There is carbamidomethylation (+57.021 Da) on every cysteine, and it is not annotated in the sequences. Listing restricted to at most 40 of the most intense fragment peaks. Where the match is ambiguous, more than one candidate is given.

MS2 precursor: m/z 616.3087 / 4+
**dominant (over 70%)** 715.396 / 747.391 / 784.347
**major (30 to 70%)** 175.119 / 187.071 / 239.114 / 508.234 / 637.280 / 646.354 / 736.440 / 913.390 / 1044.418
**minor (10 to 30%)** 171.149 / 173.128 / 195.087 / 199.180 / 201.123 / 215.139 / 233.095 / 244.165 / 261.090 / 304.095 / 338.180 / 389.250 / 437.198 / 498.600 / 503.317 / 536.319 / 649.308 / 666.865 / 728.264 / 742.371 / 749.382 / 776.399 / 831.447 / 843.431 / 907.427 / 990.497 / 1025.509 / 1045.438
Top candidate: THVDCDKLPEM[+15.9949]DLSLFITRR
Reliability: good, 90%
Runners-up: nothing close
Calculated mass: 2461.2094 Da | Mass error: -1.5 ppm | Measured neutral mass: 2461.206 Da
What each peak is: {"175.119": "y1", "239.114": "b2", "338.180": "b3", "498.600": "y12³⁺", "503.317": "y8²⁺", "715.396": "y12-CH4SO²⁺", "728.264": "b6", "747.391": "y12²⁺"}

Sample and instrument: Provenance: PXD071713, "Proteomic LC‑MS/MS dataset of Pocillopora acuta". Biological source: Pocillopora acuta. Experimental condition: material: whole larvae (pool of 10); time: stage 4 settler. Cleaved with trypsin. Fragmentation by HCD; spectra measured on Q Exactive HF.